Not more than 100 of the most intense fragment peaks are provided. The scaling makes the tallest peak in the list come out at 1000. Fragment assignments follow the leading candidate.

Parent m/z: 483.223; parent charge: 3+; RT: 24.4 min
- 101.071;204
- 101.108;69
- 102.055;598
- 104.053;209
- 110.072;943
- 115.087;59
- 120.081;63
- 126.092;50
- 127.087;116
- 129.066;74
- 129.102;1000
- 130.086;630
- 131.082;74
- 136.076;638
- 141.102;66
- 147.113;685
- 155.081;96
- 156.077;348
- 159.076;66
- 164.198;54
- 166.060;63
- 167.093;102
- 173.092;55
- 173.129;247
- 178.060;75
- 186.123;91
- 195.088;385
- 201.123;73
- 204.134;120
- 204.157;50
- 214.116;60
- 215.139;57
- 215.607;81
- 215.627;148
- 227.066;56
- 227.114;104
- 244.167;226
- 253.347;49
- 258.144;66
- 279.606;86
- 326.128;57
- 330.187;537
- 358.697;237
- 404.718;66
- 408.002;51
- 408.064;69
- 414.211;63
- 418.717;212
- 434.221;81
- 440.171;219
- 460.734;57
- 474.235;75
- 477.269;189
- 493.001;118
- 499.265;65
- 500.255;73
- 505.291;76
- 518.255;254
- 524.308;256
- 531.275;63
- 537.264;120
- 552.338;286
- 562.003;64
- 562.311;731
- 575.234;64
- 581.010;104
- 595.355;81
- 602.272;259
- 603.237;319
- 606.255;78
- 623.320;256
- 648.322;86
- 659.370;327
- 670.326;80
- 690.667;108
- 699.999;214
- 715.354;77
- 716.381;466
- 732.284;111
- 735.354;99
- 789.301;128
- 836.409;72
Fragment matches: 147.113 y1 +K | 505.291 y4 +MAR | 562.311 y5 +G | 659.370 y6 +P | 330.187 y6++ | 716.381 y7 +G | 358.697 y7++ | 195.088 b2 +GH | 326.128 b3 +M | 440.171 b4 +N | 603.237 b5 +Y | 732.284 b6 +E | 789.301 b7 +G | 129.102 y1-H2O | 130.086 y1-NH3 | 414.211 y8-H2O++ | 167.093 a2 | 127.087 internal-GP-CO | 155.081 internal-GP | 101.108 immonium K | 102.055 immonium E | 104.053 immonium M | 110.072 immonium H | 136.076 immonium Y
Matches:
1. GHMNYEGPGMARK, 0.99
Modified residues: none
Monoisotopic mass: 1446.6496 Da
Matched intensity: 58%
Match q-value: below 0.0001
Protein match: Serine/threonine-protein kinase WNK1 (Wnk1, P83741)
Protein positions: 2267-2279
Order not shown by the fragments: G1-H2, M10-R12

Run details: Species sampled: Mus musculus. Conditions of this sample: strain: C57BL/10J; extract: SDS lysate, MED FASP LysC and trypsin digest. Enzyme: trypsin. Instrument = Q Exactive HF; fragmentation = HCD.